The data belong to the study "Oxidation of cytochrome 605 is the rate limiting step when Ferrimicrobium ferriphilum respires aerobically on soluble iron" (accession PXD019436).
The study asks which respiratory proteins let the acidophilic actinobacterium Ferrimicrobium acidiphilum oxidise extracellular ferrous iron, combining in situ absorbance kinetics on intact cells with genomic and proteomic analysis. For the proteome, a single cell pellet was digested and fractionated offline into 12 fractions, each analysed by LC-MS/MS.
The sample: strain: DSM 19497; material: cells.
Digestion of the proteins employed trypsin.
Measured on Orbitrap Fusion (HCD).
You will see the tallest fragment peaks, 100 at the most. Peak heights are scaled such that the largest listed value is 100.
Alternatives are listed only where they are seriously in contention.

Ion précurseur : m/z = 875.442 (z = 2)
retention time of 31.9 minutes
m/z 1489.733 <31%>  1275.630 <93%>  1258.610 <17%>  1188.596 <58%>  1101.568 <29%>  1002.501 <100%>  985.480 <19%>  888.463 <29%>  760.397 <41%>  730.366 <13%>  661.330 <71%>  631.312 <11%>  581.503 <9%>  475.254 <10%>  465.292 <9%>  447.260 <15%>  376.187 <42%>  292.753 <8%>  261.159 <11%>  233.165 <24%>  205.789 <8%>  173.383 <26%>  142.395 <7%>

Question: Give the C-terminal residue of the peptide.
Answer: Arginine, written R.

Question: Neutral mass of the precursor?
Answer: The calculation (m/z − 1.00728) × 2 returns 1748.869 Da.

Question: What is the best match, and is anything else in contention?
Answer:
- IFDVSSVNQVGSDQVR - almost certain

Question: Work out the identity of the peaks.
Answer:
1002.501	y9
1275.630	y12
661.330	y6
1188.596	y11
376.187	b3
760.397	y7
1489.733	y14
888.463	y8
1101.568	y10
233.165	a2
985.480	y9-NH3
1258.610	y12-NH3
447.260	a4
730.366	b7-H2O
261.159	b2
631.312	b6-H2O
475.254	b4

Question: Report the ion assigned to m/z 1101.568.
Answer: The peak at m/z 1101.568 is y10: the last 10 residues (VNQVGSDQVR), charge 1+.

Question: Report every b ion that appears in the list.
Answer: b2, b3 and b4.

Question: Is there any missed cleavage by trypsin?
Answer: Zero missed sites.

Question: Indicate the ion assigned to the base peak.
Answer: The peak at m/z 1002.501 is the ion y9, which here means the last 9 residues (NQVGSDQVR), charge 1+.